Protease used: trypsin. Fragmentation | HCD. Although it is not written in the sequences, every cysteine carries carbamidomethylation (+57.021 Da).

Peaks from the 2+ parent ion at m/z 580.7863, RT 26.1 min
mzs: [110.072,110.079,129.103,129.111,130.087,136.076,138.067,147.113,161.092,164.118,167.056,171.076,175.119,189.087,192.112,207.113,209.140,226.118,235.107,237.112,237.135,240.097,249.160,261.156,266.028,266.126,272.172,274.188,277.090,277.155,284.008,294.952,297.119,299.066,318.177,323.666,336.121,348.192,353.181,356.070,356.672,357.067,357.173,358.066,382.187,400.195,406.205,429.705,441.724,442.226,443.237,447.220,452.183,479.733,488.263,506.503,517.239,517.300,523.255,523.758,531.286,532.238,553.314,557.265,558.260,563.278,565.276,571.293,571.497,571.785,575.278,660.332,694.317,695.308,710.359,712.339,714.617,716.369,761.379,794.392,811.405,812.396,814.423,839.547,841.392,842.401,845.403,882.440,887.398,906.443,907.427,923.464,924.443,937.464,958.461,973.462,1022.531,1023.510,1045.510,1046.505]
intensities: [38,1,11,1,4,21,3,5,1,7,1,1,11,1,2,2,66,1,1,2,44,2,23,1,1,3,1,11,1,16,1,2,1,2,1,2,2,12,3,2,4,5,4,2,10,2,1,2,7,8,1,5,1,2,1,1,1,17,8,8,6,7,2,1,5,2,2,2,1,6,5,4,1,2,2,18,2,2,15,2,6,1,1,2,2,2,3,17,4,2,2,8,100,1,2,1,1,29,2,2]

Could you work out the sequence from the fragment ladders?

The precursor's neutral mass is 1159.558 Da, given m/z 580.7863 and charge 2+.

y series read C-terminus first; origin at water plus a proton (19.018):
y1 175.119: +156.101 = R
y2 274.188: +99.069 = V
y4 531.286: +257.098 = perhaps A + W, or C(+57.02) + P, or E + Q (order unknown)
y5 660.332: +129.046 = possibly E
y6 761.379: +101.047 = T
y7 924.443: +163.064 = Y
y8 1023.510: +99.067 = V
Delta mass, final y ion to intact peptide (MH+): 137.06 = H

In the b series, reading runs from the N-terminus and begins at a proton (1.007):
b2 237.135: +236.128 = perhaps H + V (order unknown)
b3 400.195: +163.060 = Y
b ion 887.398: +487.203 = a gap that this step does not resolve
Mass difference, last b ion to MH+ minus H2O: 255.16 = perhaps R + V (order unknown)

That gives HVYT{129.046}{257.098}VR; these steps do not settle the rest.

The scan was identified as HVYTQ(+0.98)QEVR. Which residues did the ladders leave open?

- Q(+0.98): calculated 129.043, observed 129.046
- QE: calculated 257.101, observed 257.098
Calculated mass 1159.562 Da; observed 1159.558 Da.

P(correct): 95%
Annotation: 924.443 [y7], 209.140 [a2], 237.135 [b2], 110.072 [imm. H], 1023.510 [y8], 136.076 [imm. Y], 761.379 [y6], 274.188 [y2], 175.119 [y1], 382.187 [b3-H2O], 571.785 [precursor-H2O++], 531.286 [y4], 887.398 [b7], 660.332 [y5], 400.195 [b3]